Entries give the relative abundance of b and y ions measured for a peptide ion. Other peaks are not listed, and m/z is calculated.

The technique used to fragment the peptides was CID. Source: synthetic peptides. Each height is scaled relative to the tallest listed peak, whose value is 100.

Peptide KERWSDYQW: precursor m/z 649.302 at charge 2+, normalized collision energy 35
205.097	3	y1
258.145	1	b2
333.156	4	y2
344.182	1	b5++
401.696	2	b6++
414.246	6	b3
483.227	8	b7++
496.219	9	y3
520.733	3	y7++
547.257	100	b8++
585.254	2	y8++
600.325	4	b4
611.246	1	y4
687.357	3	b5
698.278	1	y5
802.384	51	b6
884.357	3	y6
965.448	20	b7
1040.458	6	y7
1093.506	14	b8
1169.501	7	y8

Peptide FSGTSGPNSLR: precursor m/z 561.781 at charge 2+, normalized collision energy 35
175.119	4	y1
235.108	22	b2
288.203	7	y2
292.129	2	b3
293.669	2	y5++
322.180	1	y6++
365.696	11	y7++
375.235	22	y3
393.177	21	b4
416.220	4	y8++
444.730	28	y9++
480.209	13	b5
488.246	14	y10++
489.278	3	y4
537.230	7	b6
586.331	42	y5
634.283	1	b7
643.352	84	y6
730.384	100	y7
748.326	3	b8
831.432	14	y8
835.358	2	b9
888.453	67	y9
948.442	3	b10
975.485	9	y10

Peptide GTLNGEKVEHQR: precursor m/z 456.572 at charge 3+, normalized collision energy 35
152.092	1	y2++
159.076	5	b2
175.119	1	y1
220.622	4	y3++
272.160	1	b3
285.143	1	y4++
303.178	3	y2
334.677	3	y5++
386.203	6	b4
398.725	15	y6++
400.219	1	b8++
440.236	11	y3
443.225	1	b5
463.246	1	y7++
464.740	1	b9++
491.757	39	y8++
533.270	3	b10++
548.778	69	y9++
569.279	6	y4
572.267	1	b6
597.299	30	b11++
605.320	100	y10++
655.844	1	y11++
668.347	3	y5
700.362	1	b7
796.442	1	y6
799.431	1	b8
925.485	1	y7
928.473	1	b9
982.506	1	y8

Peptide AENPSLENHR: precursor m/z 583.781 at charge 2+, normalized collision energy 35
175.119	1	y1
201.087	6	b2
312.178	3	y2
315.130	8	b3
334.677	1	y5++
378.193	3	y6++
412.183	2	b4
426.221	11	y3
426.720	44	y7++
483.741	100	y8++
496.725	1	b9++
499.215	1	b5
548.263	5	y9++
555.263	18	y4
612.299	2	b6
668.347	10	y5
741.341	2	b7
755.379	10	y6
852.432	61	y7
855.384	1	b8
966.475	7	y8
992.443	3	b9
1095.518	1	y9

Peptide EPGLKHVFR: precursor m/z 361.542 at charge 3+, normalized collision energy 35
175.119	13	y1
211.132	73	y3++
227.103	3	b2
263.155	2	b5++
279.661	41	y4++
284.124	4	b3
331.685	2	b6++
343.708	26	y5++
381.219	1	b7++
397.208	2	b4
400.250	5	y6++
421.256	100	y3
428.761	85	y7++
454.753	8	b8++
477.288	5	y8++
525.303	7	b5
558.315	7	y4
662.362	1	b6
686.410	1	y5
799.494	1	y6

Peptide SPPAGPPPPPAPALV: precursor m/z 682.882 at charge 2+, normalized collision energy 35
231.170	6	y2
282.145	10	b3
302.207	1	y3
353.182	6	b4
399.260	58	y4
410.203	9	b5
470.297	1	y5
507.256	3	b6
604.309	5	b7
664.403	14	y7
701.362	3	b8
761.456	4	y8
798.414	2	b9
858.508	5	y9
895.467	2	b10
955.561	8	y10
966.504	100	b11
1012.583	7	y11
1063.557	1	b12
1083.620	1	y12
1134.594	38	b13
1180.672	1	y13
1247.678	2	b14

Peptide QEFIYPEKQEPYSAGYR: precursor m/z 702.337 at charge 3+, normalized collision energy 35
198.106	1	y3++
258.108	7	b2
277.140	1	y5++
338.182	2	y2
395.204	9	y3
405.177	6	b3
407.198	34	y7++
466.241	8	y4
518.261	9	b4
535.749	3	y9++
553.273	19	y5
582.290	2	b9++
599.796	8	y10++
646.812	14	b10++
664.318	38	y11++
681.324	10	b5
695.338	4	b11++
712.844	100	y12++
716.336	7	y6
778.377	1	b6
794.376	95	y13++
813.389	71	y7
820.386	2	b13++
850.918	12	y14++
855.904	3	b14++
884.415	2	b15++
907.420	4	b7
924.452	59	y15++
942.432	14	y8
988.973	5	y16++
1035.515	2	b8
1070.490	10	y9
1163.573	1	b9
1198.585	1	y10
1292.616	3	b10
1327.628	1	y11
1424.680	1	y12

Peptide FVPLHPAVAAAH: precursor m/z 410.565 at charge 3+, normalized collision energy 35
149.579	1	y3++
156.077	4	y1
185.098	1	y4++
227.114	1	y2
234.632	1	y5++
247.144	100	b2
270.150	1	y6++
298.151	1	y3
318.677	6	y7++
344.197	1	b3
346.200	1	b6++
369.188	1	y4
381.719	1	b7++
387.206	5	y8++
431.253	1	b8++
443.748	2	y9++
468.257	2	y5
502.290	1	b10++
537.808	2	b11++
539.294	1	y6
541.809	4	y11++
594.340	1	b5
636.346	7	y7
691.393	1	b6
762.430	1	b7
773.405	1	y8
861.498	1	b8
886.489	1	y9
932.535	1	b9
1082.611	1	y11

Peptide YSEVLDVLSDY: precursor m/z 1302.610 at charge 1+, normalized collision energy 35
380.145	1	b3
384.140	1	y3
479.214	7	b4
497.224	2	y4
592.298	10	b5
596.293	1	y5
707.325	23	b6
711.320	7	y6
806.393	82	b7
824.404	10	y7
919.477	100	b8
923.472	4	y8
1006.509	29	b9
1052.515	4	y9
1121.536	70	b10
1139.547	2	y10

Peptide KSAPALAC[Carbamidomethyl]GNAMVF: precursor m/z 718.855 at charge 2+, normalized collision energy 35
216.134	1	b2
265.155	7	y2
287.171	5	b3
320.195	1	b7++
384.224	1	b4
396.195	1	y3
400.210	1	b8++
455.261	5	b5
467.232	2	y4
521.261	5	b11++
568.345	17	b6
581.275	2	y5
586.781	10	b12++
636.315	100	b13++
638.297	5	y6
639.382	22	b7
798.327	15	y7
799.413	14	b8
856.435	1	b9
869.364	11	y8
970.477	5	b10
982.448	4	y9
1041.515	8	b11
1053.486	1	y10
1150.538	8	y11
1172.555	23	b12
1221.575	1	y12
1271.624	2	b13
1308.608	1	y13

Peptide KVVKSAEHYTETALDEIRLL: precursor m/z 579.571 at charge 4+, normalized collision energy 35
181.460	1	b5+++
201.147	1	y3++
205.139	1	b6+++
228.171	1	b2
245.186	6	y2
248.153	1	b7+++
257.689	1	y4++
293.840	1	b8+++
322.211	1	y5++
327.239	1	b3
348.194	1	b9+++
371.727	1	b7++
379.724	13	y6++
401.287	22	y3
436.266	16	y7++
440.256	1	b8++
455.334	1	b4
458.574	2	b12+++
471.785	2	y8++
482.253	19	b13+++
514.371	44	y4
519.947	10	b14+++
521.788	1	b9++
522.308	1	y9++
525.279	3	y13+++
542.366	2	b5
558.290	20	b15+++
568.293	2	y14+++
572.311	1	b10++
591.972	4	y15+++
613.403	1	b6
620.983	1	y16+++
636.833	2	b11++
637.354	2	y11++
643.414	18	y5
663.681	1	y17+++
687.357	17	b12++
691.032	17	b18+++
718.885	1	y12++
722.875	100	b13++
742.446	1	b7
758.441	36	y6
779.417	41	b14++
787.415	1	y13++
836.931	17	b15++
871.525	5	y7
879.505	1	b8
887.455	1	y15++
901.452	17	b16++
942.562	1	y8
957.994	1	b17++
1036.045	1	b18++
1042.568	1	b9
1043.609	1	y9
1044.552	1	y18++
1143.616	1	b10
1172.652	1	y10
1273.700	1	y11
1373.706	1	b12